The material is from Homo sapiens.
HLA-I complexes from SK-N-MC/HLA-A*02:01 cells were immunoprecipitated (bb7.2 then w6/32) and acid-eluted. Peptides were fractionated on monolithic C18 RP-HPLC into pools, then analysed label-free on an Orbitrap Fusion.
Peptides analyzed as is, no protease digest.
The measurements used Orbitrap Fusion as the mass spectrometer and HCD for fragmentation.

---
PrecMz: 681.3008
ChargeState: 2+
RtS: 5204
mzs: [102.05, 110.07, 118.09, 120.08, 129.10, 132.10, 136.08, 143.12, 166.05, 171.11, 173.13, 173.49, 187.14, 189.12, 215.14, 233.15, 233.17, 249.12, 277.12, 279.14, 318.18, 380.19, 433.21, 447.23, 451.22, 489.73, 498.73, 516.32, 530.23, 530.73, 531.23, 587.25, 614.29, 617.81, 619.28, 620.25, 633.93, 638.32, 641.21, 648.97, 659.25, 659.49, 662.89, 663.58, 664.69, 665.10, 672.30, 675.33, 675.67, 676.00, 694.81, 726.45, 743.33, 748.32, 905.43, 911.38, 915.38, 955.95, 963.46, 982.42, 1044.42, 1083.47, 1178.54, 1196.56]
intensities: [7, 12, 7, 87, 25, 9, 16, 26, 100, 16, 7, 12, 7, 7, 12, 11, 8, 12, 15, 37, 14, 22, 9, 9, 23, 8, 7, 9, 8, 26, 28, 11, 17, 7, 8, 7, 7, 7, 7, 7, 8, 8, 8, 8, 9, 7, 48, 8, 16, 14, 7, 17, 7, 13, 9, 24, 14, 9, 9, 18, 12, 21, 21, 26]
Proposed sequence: GLFEGDEYATLM[Oxidation]
Conf.: confident
Next best: n/a
Modifications: oxidation on M12
Elemental formula: C60H88N12O22S
Calculated monoisotopic mass: 1360.5857 Da
Matched intensity: 62%
Bonds covered: 9 of 11
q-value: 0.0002
Protein's organism: Homo sapiens
Neutral mass: 1360.587 Da
Ions assigned: imm. E = 102.05; imm. F = 120.08; imm. Y = 136.08; a2 = 143.12; y1 = 166.05; b2 = 171.11; y2-CH4SO = 215.14; internal FE-CO = 249.12; internal FE = 277.12; y2 = 279.14; b3 = 318.18; y3 = 380.19; y4-H2O = 433.21; b4 = 447.23; y4 = 451.22; y5 = 614.29; b6 = 619.28; precursor-H2O^2 = 672.30; y6 = 743.33; b7 = 748.32; b8 = 911.38; y8 = 915.38; b9 = 982.42; y9 = 1044.42; b10 = 1083.47; b11-H2O = 1178.54; b11 = 1196.56